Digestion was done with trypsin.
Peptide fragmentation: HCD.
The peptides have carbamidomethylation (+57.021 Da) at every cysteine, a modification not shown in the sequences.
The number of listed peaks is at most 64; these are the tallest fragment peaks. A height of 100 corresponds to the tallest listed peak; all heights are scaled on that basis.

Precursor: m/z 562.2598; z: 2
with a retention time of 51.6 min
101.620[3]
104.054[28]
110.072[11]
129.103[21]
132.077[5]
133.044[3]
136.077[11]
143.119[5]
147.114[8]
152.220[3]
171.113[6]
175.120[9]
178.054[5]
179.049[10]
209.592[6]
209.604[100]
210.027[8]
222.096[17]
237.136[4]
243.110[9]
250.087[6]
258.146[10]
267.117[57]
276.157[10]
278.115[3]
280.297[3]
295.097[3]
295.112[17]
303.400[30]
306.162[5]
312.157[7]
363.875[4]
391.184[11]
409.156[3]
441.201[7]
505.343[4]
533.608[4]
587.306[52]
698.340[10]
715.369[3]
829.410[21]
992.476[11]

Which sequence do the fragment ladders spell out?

With m/z 562.2598 and charge 2+, the precursor has a neutral mass of 1122.505 Da.

y ions, from the C-terminus, starting at water plus a proton (19.018):
y1 147.114: +128.096 = K
y2 276.157: +129.043 = E
y3 391.184: +115.027 = D
y5 587.306: +196.122 = possibly P + V
y6 715.369: +128.063 = Q
y7 829.410: +114.041 = N
y8 992.476: +163.066 = Y
From the last y ion up to MH+: 131.04 = M

The b-ion series, read from the N-terminus, with a start of 1.007 (one proton):
b2 295.112: +294.105 = possibly F + M(+15.99), or M + Y
b3 409.156: +114.044 = N

Combined: MYNQ[gap 196.122]DEK. These steps give only the mass of each gap.

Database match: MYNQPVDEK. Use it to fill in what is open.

196.122: PV, 196.121 by calculation
The peptide's calculated mass is 1122.502 Da.

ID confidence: 99%
Assignments: [(104.05, "imm(M)"), (129.10, "y1-H2O"), (136.08, "imm(Y)"), (147.11, "y1"), (243.11, "NQ internal"), (258.15, "y2-H2O"), (267.12, "a2"), (276.16, "y2"), (278.12, "YN internal"), (295.11, "b2"), (312.16, "PVD internal"), (391.18, "y3"), (409.16, "b3"), (441.20, "PVDE internal"), (587.31, "y5"), (698.34, "y6-NH3"), (715.37, "y6"), (829.41, "y7"), (992.48, "y8")]